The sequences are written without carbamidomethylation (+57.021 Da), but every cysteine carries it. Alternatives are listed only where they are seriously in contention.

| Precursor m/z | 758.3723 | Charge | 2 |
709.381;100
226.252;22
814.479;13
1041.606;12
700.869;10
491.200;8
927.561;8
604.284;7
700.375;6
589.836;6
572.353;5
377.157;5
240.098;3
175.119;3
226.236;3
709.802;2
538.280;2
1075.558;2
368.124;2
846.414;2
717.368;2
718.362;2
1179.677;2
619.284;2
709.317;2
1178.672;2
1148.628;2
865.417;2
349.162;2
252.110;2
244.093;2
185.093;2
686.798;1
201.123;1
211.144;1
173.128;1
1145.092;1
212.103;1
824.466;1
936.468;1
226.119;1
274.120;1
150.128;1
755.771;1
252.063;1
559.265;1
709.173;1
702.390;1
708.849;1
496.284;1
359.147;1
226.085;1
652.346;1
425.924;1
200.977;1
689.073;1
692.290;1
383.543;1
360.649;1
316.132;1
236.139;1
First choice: [+42.0106]-S[+79.9663]QHNILEALNVR
Probability: 0.99
PTMs: acetylation on the N-terminus and phosphorylation on S1
Formula: C61H103N20O23P
Monoisotopic mass: 1514.7243 Da
Mass error: +3.8 ppm
Cleavages seen: 6 of 11
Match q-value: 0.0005
Neutral mass: 1514.730 Da
Peak identities:
709.381,precursor-H3PO4++
814.479,y7+
1041.606,y9+
491.200,b4-H3PO4+
927.561,y8+
604.284,b5-H3PO4+
589.836,y10++
572.353,y5+
377.157,b3-H3PO4+
240.098,b2-H3PO4+
175.119,y1+
846.414,b7-H3PO4+
717.368,b6-H3PO4+
1179.677,y10+ isotope
1178.672,y10+
252.110,int. HN

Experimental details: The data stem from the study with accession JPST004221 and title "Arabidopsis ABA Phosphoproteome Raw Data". Sample species: Arabidopsis thaliana. Experimental condition: strain: Col-0; genotype: wild type; material: root; treatment: abscisic acid (ABA); dose: 50 µM; time: 0 min; extract: phosphopeptide enrichment (HAMMOC). The digesting enzyme was trypsin. Instrument used: Q Exactive. Fragmentation used: HCD.